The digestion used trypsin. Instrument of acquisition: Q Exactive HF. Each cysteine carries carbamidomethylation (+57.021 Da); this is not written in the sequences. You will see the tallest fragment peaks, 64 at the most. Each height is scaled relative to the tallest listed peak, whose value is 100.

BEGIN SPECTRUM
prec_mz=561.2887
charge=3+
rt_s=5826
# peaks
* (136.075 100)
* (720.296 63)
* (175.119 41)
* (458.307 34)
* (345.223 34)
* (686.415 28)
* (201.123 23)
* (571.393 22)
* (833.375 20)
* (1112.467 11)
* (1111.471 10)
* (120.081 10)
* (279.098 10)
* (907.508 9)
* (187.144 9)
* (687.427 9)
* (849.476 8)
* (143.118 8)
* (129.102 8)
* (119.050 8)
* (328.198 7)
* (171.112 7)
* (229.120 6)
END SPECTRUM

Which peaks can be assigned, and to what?
m/z 175.119: y1
m/z 345.223: y3
m/z 458.307: y4
m/z 571.393: y5
m/z 686.415: y6
m/z 849.476: y7
m/z 720.296: b6
m/z 833.375: b7
m/z 1111.471: b9
m/z 328.198: y3-NH3
m/z 143.118: IG-CO internal
m/z 171.112: IG internal
m/z 201.123: DI-CO internal
m/z 229.120: DI internal
m/z 279.098: YD internal
m/z 120.081: immonium F
m/z 136.075: immonium Y
m/z 1112.467: b9 iso1

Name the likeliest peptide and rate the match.
GREFDDIYDLIGIR (almost certain)